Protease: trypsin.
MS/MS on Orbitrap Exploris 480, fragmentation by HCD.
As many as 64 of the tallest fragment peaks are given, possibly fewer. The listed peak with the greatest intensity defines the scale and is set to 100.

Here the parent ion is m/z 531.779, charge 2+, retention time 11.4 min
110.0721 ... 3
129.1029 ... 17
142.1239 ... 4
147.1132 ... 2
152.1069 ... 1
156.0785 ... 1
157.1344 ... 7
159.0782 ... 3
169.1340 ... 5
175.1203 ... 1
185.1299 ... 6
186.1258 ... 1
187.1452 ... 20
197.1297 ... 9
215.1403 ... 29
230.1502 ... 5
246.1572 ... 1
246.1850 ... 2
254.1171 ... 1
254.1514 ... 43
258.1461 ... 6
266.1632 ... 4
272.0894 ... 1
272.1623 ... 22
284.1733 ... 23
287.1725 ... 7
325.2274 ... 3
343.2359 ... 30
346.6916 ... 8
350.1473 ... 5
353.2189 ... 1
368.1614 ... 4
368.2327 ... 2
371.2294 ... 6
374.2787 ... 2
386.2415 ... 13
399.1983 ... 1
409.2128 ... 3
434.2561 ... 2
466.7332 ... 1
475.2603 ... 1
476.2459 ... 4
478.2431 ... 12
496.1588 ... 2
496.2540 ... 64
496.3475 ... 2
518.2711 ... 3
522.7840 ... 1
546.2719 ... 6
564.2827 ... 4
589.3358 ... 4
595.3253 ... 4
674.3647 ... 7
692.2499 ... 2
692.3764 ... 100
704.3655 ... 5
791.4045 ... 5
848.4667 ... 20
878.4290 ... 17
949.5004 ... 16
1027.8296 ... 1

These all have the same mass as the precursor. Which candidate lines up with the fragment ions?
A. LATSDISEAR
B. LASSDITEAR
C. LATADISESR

It's B: LASSDITEAR.

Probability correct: 99%
Explained peaks: 157.1344 (a2), 175.1203 (y1), 185.1299 (b2), 246.1572 (y2), 254.1514 (b3-H2O), 272.1623 (b3), 476.2459 (y4), 589.3358 (y5), 704.3655 (y6), 878.4290 (y8)
Likely also present: ITGVPVPDHK, charge 2, m/z 531.80; its peaks: 147.1132 (y1), 215.1403 (b2), 284.1733 (y2), 371.2294 (b4), 496.2540 (y4), 595.3253 (y5), 692.3764 (y6), 848.4667 (y8)